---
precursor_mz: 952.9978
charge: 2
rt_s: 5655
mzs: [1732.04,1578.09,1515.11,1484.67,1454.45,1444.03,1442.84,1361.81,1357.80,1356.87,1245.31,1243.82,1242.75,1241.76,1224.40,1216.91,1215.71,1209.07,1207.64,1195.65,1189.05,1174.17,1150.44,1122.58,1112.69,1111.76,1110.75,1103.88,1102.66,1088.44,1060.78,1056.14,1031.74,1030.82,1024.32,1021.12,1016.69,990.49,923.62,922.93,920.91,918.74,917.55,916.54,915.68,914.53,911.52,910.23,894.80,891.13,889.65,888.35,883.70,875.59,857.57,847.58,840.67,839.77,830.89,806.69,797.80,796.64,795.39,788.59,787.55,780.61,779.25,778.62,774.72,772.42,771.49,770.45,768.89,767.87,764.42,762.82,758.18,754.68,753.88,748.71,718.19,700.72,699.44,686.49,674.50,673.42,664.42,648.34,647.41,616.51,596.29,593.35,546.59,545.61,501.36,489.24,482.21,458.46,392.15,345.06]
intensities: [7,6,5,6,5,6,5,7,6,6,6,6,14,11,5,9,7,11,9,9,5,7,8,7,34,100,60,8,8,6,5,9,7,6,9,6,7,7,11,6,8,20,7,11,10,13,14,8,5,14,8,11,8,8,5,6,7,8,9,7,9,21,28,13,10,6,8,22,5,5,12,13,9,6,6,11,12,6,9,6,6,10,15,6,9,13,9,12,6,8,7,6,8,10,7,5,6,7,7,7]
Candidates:
  DLYASNMPVQLQSIAVR, probability 99%
Modified residues: none
Formula: C83H137N23O26S
Precursor error: -0.8 ppm
Share of listed intensity explained: 16%
Bonds covered: 7 of 16
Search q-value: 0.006
Stretches of unproven order: D1-Y3, S5-N6, P8-V9, Q10-L11, Q12-S13, I14-R17
Peak annotations:
mz,ion
392.15,b3
458.46,y4
647.41,b6-17
664.42,b6
673.42,y6
795.39,b7
914.53,y8
1110.75,y10
1215.71,b11-17
1241.76,y11
1442.84,y13

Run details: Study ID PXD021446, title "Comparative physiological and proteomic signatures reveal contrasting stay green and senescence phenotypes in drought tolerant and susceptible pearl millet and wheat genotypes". The study covers Triticum aestivum and [Pennisetum] glaucum subsp. monodii. Proteins were digested with trypsin. Measured on LTQ Orbitrap Elite (CID). MS2 resolution: low (0.5 m/z tolerance).